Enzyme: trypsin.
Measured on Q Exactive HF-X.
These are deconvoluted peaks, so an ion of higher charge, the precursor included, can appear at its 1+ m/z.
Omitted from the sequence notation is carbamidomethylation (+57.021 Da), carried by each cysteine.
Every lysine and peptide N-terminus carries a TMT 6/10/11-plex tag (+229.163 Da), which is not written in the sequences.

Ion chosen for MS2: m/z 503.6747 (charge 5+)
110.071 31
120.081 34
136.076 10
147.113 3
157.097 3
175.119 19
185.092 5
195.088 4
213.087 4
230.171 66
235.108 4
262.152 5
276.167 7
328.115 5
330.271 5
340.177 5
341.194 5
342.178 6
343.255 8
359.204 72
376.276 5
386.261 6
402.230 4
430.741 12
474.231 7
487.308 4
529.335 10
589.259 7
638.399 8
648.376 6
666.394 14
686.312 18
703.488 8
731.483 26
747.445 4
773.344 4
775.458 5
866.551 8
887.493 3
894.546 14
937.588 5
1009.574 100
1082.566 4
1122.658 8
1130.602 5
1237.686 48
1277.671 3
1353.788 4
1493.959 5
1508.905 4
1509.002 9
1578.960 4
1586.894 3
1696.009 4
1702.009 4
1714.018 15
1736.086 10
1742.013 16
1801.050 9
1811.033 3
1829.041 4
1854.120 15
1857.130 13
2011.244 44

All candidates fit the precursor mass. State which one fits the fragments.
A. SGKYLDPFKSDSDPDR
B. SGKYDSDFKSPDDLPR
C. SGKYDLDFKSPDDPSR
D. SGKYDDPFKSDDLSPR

SGKYDLDFKSPDDPSR, choice C. Ion types: b and y; matched: 6 for A, 4 for B, 16 for C and 5 for D.

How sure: confident
Assignments: {"120.08": "imm F", "136.08": "imm Y", "157.10": "int(SP-CO)", "175.12": "y1", "185.09": "int(SP)", "213.09": "int(PD)", "230.17": "whole tag", "262.15": "y2", "328.12": "int(PDD)", "341.19": "y3-H2O", "342.18": "y3-NH3", "359.20": "y3", "474.23": "y4", "589.26": "y5", "686.31": "y6", "703.49": "a3", "731.48": "b3", "773.34": "y7", "866.55": "a4", "894.55": "b4", "1009.57": "b5", "1122.66": "b6", "1130.60": "y8", "1237.69": "b7", "1277.67": "y9", "1714.02": "a9", "1742.01": "b9", "1801.05": "a10", "1811.03": "b10-H2O", "1829.04": "b10"}